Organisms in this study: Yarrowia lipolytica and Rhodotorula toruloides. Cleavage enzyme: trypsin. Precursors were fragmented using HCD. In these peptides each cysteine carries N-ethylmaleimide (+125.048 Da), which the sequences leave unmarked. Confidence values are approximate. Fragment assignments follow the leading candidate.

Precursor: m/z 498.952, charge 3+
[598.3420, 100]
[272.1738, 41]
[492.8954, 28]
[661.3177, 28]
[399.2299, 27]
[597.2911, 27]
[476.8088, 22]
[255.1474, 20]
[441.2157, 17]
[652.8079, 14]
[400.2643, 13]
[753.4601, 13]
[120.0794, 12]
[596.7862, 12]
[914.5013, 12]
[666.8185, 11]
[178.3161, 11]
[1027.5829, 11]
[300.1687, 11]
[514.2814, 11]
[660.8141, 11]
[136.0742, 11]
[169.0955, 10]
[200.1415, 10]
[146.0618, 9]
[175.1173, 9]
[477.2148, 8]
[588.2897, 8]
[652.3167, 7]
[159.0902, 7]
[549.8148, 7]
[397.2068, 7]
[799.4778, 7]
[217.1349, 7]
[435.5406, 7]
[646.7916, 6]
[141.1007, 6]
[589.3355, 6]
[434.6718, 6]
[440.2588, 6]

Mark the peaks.
598.3420 is y11++, 272.1738 is a2, 399.2299 is y11+++, 400.2643 is y3, 914.5013 is y8, 1027.5829 is y9, 300.1687 is b2, 159.0902 is W immonium, 549.8148 is y10++, 397.2068 is internal PALD, 799.4778 is y7, 589.3355 is y11-H2O++

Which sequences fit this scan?
WLPALDTNALPRK, 99%